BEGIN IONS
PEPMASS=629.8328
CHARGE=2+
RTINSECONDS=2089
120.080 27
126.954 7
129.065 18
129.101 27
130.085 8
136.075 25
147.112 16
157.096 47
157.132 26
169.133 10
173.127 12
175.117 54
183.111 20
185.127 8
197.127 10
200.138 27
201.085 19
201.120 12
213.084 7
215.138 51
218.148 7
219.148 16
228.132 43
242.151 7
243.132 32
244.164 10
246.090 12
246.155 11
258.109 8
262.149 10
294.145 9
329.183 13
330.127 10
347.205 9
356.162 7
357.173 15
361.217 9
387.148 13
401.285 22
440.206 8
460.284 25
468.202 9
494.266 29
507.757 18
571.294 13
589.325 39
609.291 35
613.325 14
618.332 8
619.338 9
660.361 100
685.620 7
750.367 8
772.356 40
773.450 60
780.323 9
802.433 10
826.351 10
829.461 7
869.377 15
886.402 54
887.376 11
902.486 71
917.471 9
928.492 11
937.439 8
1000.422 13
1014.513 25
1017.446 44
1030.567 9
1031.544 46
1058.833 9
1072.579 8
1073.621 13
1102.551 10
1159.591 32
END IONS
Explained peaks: 175.12 y1; 262.15 y2; 361.22 y3; 460.28 y4; 589.33 y5; 660.36 y6; 773.45 y7; 902.49 y8; 1031.54 y9; 1102.55 y10; 1159.59 y11; 157.10 b2; 228.13 b3; 357.17 b4; 1014.51 y9-NH3; 507.76 y9-NH3²⁺; 571.29 y11-H2O²⁺; 468.20 b5-H2O; 129.10 a2; 200.14 a3; 129.07 GA internal; 157.13 IA-CO internal; 185.13 IA internal; 201.09 AE internal; 215.14 EI-CO internal; 243.13 EI internal; 330.13 AEE internal; 387.15 GAEE internal
Best hit: VGAEEIAEVVSR 99%
Elemental formula: C53H91N15O20 | Mass error: -4.3 ppm | Backbone bonds with an ion: 11 of 11 | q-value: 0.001 | Specificity: one end was not made by the enzyme

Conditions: Enzyme: trypsin. Instrument = Orbitrap Exploris 480; fragmentation = HCD.